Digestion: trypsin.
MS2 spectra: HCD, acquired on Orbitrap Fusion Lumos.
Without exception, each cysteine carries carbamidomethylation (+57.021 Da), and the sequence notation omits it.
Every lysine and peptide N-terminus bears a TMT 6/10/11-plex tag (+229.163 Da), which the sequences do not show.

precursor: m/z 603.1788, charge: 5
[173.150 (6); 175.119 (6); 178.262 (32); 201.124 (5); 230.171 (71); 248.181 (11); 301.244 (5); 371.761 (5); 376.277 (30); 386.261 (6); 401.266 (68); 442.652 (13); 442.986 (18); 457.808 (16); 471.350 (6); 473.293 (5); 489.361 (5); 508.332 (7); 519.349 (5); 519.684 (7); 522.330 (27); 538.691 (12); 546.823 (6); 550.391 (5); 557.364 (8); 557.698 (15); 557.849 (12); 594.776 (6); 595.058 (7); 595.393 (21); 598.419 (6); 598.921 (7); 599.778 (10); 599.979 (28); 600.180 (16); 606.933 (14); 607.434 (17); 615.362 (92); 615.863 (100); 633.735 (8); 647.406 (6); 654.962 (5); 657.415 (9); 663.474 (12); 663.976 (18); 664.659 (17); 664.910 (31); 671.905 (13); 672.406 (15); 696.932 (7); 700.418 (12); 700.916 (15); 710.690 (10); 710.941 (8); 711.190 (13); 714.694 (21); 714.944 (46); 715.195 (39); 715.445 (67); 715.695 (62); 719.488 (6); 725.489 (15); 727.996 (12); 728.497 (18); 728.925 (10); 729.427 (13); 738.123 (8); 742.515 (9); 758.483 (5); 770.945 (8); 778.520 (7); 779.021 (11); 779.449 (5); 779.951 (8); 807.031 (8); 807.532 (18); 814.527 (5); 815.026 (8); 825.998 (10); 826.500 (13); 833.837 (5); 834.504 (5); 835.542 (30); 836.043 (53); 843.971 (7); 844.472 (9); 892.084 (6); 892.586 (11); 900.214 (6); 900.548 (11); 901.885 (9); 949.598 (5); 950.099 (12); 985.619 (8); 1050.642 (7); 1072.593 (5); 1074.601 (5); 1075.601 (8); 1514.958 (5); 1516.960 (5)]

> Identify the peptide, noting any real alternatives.
1. VKDLEADLGGTEILKPLRK | almost certain, 98%

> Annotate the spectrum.
376.277 [y_1], 742.515 [y_4], 371.761 [y_4(2+)], 550.391 [y_5(2+)], 606.933 [y_6(2+)], 663.474 [y_7(2+)], 442.652 [y_7(3+)], 727.996 [y_8(2+)], 778.520 [y_9(2+)], 519.349 [y_9(3+)], 807.031 [y_10(2+)], 835.542 [y_11(2+)], 557.364 [y_11(3+)], 892.084 [y_12(2+)], 595.058 [y_12(3+)], 949.598 [y_13(2+)], 401.266 [b_3(2+)], 457.808 [b_4(2+)], 522.330 [b_5(2+)], 557.849 [b_6(2+)], 615.362 [b_7(2+)], 671.905 [b_8(2+)], 700.418 [b_9(2+)], 728.925 [b_10(2+)], 779.449 [b_11(2+)], 843.971 [b_12(2+)], 725.489 [y_4-NH3], 598.419 [y_6-NH3(2+)], 654.962 [y_7-NH3(2+)], 719.488 [y_8-NH3(2+)], 301.244 [a_1], 599.778 [parent-NH3(5+)], 230.171 [cleaved tag], 442.986 [y_7(3+) M+1], 519.684 [y_9(3+) M+1], 557.698 [y_11(3+) M+1], 598.921 [y_6-NH3(2+) M+1], 599.979 [parent-NH3(5+) M+1], 600.180 [parent-NH3(5+) M+2], 607.434 [y_6(2+) M+1], 615.863 [b_7(2+) M+1], 663.976 [y_7(2+) M+1], 672.406 [b_8(2+) M+1], 700.916 [b_9(2+) M+1], 728.497 [y_8(2+) M+1], 729.427 [b_10(2+) M+1], 779.021 [y_9(2+) M+1], 779.951 [b_11(2+) M+1], 836.043 [y_11(2+) M+1], 844.472 [b_12(2+) M+1], 892.586 [y_12(2+) M+1]